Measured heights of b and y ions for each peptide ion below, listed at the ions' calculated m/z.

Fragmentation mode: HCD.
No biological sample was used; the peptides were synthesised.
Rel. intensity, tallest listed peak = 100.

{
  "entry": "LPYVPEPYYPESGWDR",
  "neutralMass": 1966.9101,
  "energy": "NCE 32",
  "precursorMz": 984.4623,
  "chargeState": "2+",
  "mzs": [175.119,211.144,290.146,374.207,473.276,505.222,533.247,620.279,635.280,699.371,748.328,749.321,797.862,846.374,1009.437,1172.501,1269.553,1398.596,1495.649,1594.717,1757.781],
  "intensities": [11,48,1,81,32,3,3,11,12,3,3,2,2,30,9,4,43,5,100,4,4],
  "assignment": ["y1","b2","y2","b3","b4","y8^2","y4","y5","y10^2","b6","y12^2","y6","y13^2","y7","y8","y9","y10","y11","y12","y13","y14"]
}

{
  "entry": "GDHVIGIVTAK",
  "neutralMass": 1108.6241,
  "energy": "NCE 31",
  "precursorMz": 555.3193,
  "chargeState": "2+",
  "mzs": [147.113,173.056,218.150,310.115,319.198,409.183,418.266,446.748,469.295,522.267,526.809,531.350,579.289,588.372,692.373,701.456,791.441,800.524,892.489,963.526],
  "intensities": [26,3,24,95,37,64,15,5,50,21,5,7,10,51,25,100,13,46,6,3],
  "assignment": ["y1","b2","y2","b3","y3","b4","y4","b9^2","y9^2","b5","y10^2","y5","b6","y6","b7","y7","b8","y8","b9","b10"]
}

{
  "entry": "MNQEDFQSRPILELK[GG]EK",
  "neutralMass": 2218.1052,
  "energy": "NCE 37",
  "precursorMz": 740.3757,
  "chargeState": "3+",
  "mzs": [147.113,246.091,276.155,374.149,503.192,518.293,620.375,631.377,663.891,727.920,760.420,801.454,858.968,873.504,923.489,987.518,1083.641],
  "intensities": [62,84,61,22,12,100,18,72,60,45,46,68,54,28,41,31,52],
  "assignment": ["y1","b2","y2","b3","b4","y3","y9^2","y4","y10^2","y11^2","y5","y12^2","y13^2","y6","y14^2","y15^2","y8"]
}